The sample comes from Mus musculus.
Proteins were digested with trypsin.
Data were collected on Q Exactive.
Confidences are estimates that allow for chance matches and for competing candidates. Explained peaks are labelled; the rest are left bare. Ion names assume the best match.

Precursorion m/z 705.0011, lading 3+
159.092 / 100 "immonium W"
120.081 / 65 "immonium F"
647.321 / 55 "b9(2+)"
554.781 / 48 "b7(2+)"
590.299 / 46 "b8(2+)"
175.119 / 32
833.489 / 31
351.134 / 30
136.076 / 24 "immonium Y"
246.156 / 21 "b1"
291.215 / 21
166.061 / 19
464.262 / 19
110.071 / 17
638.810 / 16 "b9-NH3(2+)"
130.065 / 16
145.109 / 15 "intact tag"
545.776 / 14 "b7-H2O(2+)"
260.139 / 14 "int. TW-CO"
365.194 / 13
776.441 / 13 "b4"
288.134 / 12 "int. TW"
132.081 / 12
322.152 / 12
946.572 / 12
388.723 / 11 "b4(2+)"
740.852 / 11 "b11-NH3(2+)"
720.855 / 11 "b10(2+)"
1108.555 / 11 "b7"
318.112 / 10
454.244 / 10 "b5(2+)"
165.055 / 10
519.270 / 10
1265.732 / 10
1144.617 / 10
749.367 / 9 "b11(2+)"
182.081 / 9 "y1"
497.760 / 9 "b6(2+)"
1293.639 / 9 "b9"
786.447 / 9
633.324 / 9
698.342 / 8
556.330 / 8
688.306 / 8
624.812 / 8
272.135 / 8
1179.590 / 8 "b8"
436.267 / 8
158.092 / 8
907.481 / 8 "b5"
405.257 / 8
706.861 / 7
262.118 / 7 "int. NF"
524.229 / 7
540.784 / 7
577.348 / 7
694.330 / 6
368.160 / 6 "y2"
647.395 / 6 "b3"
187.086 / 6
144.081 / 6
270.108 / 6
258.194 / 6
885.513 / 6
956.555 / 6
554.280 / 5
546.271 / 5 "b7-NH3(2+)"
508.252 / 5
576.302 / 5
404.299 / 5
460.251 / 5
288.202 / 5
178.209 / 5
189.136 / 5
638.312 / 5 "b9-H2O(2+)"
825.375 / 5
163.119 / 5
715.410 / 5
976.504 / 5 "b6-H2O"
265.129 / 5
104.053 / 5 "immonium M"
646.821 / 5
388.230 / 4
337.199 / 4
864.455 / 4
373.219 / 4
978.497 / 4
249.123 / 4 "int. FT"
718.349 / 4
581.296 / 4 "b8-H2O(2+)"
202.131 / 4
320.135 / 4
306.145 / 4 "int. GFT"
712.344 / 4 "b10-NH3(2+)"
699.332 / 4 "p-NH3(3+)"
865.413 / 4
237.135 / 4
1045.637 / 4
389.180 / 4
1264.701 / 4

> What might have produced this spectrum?
(+144.10)-TK(+144.10)EEMSNANFGFTWY
How sure: 99%
Alternative assignments: nothing close

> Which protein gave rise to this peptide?
NADH dehydrogenase [ubiquinone] 1 alpha subcomplex subunit 13 (Ndufa13, Q9ERS2), residues 129 to 143.